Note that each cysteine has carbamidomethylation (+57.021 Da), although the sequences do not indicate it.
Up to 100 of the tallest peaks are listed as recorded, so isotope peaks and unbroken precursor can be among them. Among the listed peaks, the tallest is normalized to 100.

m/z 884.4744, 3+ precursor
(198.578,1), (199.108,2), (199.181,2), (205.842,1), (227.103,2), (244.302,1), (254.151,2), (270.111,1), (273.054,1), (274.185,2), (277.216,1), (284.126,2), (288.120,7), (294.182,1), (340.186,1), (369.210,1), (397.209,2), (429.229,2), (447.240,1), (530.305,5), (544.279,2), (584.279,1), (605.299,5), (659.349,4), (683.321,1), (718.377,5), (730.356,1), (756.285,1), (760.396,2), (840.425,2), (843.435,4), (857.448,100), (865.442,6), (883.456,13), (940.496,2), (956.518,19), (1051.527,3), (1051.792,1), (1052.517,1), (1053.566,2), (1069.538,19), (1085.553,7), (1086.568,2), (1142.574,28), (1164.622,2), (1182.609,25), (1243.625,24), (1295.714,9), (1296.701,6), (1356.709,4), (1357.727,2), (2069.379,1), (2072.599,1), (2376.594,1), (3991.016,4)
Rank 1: EPLPEGLFWLLLTGEVPTEQQVR 0.99
Mods: none; Elemental formula: C123H191N29O36; Calculated mass: 2650.4007 Da; Error: +0.3 ppm; Bonds covered: 14 of 22; Source protein: Citrate synthase (BJF96_g5019, A0A2J8E507); Neutral mass: 2650.401 Da; Residues the ladder does not order: E1-P2, P4-W9, V22-R23
Assigned peaks: y2 at 274.185 | y4 at 530.305 | y5 at 659.349 | y6 at 760.396 | y7 at 857.448 | y7^2+ at 429.229 | y8 at 956.518 | y9 at 1085.553 | y10 at 1142.574 | y11 at 1243.625 | y12 at 1356.709 | b2 at 227.103 | b3 at 340.186 | b9 at 1069.538 | b10 at 1182.609 | b11 at 1295.714 | y7-NH3 at 840.425 | b6-H2O at 605.299 | b7-H2O at 718.377 | b8-H2O at 865.442 | b9-H2O at 1051.527 | b10-H2O at 1164.622 | a2 at 199.108 | internal TGE-H2O at 270.111 | internal PEG at 284.126 | internal TGE at 288.120 | internal LPEG at 397.209 | internal LFW at 447.240 | internal PEGLF at 544.279 | internal PEGLFW at 730.356

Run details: Taxon: Verticillium dahliae JR2. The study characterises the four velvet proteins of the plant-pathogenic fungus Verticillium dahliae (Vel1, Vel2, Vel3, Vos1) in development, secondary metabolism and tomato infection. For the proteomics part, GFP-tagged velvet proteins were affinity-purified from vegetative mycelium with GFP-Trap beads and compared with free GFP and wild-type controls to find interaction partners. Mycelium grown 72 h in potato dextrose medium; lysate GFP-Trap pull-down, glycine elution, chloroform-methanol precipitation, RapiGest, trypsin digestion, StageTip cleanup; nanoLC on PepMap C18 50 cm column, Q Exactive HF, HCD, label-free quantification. Experimental condition: strain: JR2; material: mycelium; medium: potato dextrose medium; time: 72 h growth; extract: GFP-Trap affinity pull-down. Digestion protease: trypsin. These spectra were measured on Q Exactive HF. Processing: isotope clusters collapsed and converted to charge 1; other peaks left as measured.